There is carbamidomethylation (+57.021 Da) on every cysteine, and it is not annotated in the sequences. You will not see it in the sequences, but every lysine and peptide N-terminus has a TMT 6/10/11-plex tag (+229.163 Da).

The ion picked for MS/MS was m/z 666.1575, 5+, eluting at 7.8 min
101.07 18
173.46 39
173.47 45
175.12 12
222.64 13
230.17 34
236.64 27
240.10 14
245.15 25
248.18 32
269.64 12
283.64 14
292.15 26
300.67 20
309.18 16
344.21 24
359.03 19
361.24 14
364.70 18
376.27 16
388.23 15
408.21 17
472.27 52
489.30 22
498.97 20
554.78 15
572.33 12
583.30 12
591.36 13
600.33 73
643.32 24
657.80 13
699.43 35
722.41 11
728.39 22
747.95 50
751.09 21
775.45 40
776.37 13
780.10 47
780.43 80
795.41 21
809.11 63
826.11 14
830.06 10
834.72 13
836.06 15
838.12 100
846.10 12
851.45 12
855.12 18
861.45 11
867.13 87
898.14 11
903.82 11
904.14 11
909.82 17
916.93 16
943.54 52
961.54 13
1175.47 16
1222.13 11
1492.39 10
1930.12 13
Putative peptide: NQQQSSSSSSRPSQNPPKPAPSSQK, 0.99
Modifications: only the fixed ones
Elemental formula: C130[13C]12H235N40[15N]3O48
Calculated monoisotopic mass: 3325.7583 Da
Precursor mass error: -2.2 ppm
Matched intensity: 59%
Backbone bonds with an ion: 14 of 24
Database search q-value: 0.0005
From protein: Putative signal recognition particle protein (CTHT_0006870, G0RYJ0)
Location: 37-61
Organism: Chaetomium thermophilum
Precursor neutral mass: 3325.751 Da
Peaks accounted for:
| m/z | ion |
|---|---|
| 101.07 | imm Q |
| 230.17 | tag ion |
| 344.21 | b1 |
| 376.27 | y1 |
| 388.23 | y5++ |
| 472.27 | b2 |
| 498.97 | y10+++ |
| 572.33 | a3 |
| 583.30 | b3-NH3 |
| 591.36 | y3 |
| 600.33 | b3 |
| 699.43 | y9++ |
| 728.39 | b4 |
| 747.95 | y10++ |
| 751.09 | y17+++ |
| 775.45 | y5 |
| 780.10 | y18+++ |
| 780.43 | y18+++ iso1 |
| 795.41 | b18+++ |
| 809.11 | y19+++ |
| 838.12 | y20+++ |
| 851.45 | b20+++ |
| 867.13 | y21+++ |
| 909.82 | y22+++ |
| 916.93 | b15++ |
| 943.54 | y7 |

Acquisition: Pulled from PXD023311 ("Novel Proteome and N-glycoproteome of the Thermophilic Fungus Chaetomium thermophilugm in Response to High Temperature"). In terms of species, the sample is from Thermochaetoides thermophila. The sample: strain: CGMCC 3.17990; material: mycelium; medium: CCM medium; time: 3 days growth; temperature: 30, 50 and 55 °C mixed in one TMT set; fraction: 7. Digest: trypsin. Data were collected with HCD fragmentation on Q Exactive Plus.